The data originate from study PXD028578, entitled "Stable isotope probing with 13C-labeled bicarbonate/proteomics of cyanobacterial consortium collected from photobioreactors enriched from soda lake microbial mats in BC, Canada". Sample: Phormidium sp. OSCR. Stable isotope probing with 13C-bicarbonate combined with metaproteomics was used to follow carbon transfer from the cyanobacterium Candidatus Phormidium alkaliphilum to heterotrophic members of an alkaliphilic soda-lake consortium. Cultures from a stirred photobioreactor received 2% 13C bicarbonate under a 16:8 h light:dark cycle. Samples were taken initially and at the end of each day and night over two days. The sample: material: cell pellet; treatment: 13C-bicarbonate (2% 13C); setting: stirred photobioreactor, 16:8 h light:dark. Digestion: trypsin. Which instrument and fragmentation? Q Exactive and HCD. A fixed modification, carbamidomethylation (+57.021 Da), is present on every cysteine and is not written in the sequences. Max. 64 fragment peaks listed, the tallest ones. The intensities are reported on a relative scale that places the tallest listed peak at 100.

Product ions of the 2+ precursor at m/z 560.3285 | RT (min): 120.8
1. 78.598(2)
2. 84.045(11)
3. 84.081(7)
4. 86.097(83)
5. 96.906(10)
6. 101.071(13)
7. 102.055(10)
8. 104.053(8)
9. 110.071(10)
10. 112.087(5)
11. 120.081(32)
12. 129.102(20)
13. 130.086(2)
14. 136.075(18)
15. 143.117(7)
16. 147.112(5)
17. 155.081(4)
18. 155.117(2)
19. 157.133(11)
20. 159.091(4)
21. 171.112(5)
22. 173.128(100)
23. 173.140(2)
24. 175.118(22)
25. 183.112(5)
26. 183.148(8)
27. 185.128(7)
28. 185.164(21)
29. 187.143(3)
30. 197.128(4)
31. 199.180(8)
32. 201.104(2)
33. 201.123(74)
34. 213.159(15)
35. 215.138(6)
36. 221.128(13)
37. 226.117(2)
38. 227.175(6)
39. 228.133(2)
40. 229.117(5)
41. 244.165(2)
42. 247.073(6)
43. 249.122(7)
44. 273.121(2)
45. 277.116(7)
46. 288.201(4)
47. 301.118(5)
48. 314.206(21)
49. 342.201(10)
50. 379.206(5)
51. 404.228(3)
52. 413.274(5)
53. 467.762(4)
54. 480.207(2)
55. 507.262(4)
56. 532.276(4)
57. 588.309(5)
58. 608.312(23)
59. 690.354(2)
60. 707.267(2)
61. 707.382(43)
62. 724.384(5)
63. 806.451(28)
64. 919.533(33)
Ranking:
1) TVLVVTQGFR (high, 99%)
Mods: none
Elemental formula: C51H86N14O14
Monoisotopic mass: 1118.6448 Da
Mass error: -2.1 ppm
Explained intensity: 67%
Backbone bonds with an ion: 7 of 9
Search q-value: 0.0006
Stretches of unproven order: T1-V2, G8-F9
Matched peaks: 84.045 [imm(Q-NH3)] | 86.097 [imm(L/I)] | 101.071 [imm(Q)] | 112.087 [imm(R-NH3)] | 120.081 [imm(F)] | 173.128 [a2] | 175.118 [y1] | 183.112 [b2-H2O] | 185.164 [internal VL-CO] | 201.123 [b2] | 213.159 [internal VL] | 314.206 [b3] | 379.206 [y3] | 413.274 [b4] | 507.262 [y4] | 608.312 [y5] | 690.354 [y6-NH3] | 707.382 [y6] | 806.451 [y7] | 919.533 [y8]